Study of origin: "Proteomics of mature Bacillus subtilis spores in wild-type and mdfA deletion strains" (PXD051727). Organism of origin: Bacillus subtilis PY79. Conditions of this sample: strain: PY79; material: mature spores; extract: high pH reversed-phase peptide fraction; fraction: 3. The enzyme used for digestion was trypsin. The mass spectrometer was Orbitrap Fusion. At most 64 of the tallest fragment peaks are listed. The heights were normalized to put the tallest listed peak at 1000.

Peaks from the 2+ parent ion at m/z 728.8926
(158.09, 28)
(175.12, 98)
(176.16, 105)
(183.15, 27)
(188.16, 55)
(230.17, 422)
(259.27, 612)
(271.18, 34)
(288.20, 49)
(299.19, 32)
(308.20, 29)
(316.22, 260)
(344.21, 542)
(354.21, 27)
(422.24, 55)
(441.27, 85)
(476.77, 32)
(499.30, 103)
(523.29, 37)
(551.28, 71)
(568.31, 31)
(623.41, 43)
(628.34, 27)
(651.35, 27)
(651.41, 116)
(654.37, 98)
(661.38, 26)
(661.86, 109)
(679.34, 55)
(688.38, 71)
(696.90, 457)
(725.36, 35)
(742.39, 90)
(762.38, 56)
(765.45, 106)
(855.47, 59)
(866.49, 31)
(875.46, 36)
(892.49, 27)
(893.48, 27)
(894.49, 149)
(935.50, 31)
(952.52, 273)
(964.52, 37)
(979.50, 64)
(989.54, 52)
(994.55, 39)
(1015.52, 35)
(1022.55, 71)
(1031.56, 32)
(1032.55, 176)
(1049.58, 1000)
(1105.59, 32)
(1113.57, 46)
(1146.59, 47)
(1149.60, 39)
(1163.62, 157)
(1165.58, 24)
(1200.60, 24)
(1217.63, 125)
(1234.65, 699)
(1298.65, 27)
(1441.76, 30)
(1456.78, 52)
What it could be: {"[TMT6plex]-NPPINEQM[Oxidation]LR": "99%"}
Matched intensity: 59% | Cleavages seen: 8 of 9 | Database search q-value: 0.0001 | Protein: UPF0154 protein YneF (yneF, P45708) | Organism: Bacillus subtilis | Measured neutral mass: 1455.771 Da | Stretches of unproven order: P3-I4
Matched peaks:
y9-CH4SO 1049.58
b1 344.21
p-CH4SO 2+ 696.90
cleaved tag 230.17
y8-CH4SO 952.52
a1 316.22
b6 894.49
b4 651.41
b5 765.45
y4-CH4SO 499.30
y1 175.12
y6-CH4SO 742.39
b2 441.27
internal PPINE 551.28
b7 1022.55
y7-CH4SO 855.47
internal PPIN 422.24
internal PPINEQ 679.34
p 1456.78
y2 288.20
y9 1113.57
a4 623.41
a7 994.55
y2-NH3 271.18
b8-CH4SO 1105.59
a6 866.49
internal PPI 308.20
y1-NH3 158.09
y5-CH4SO 628.34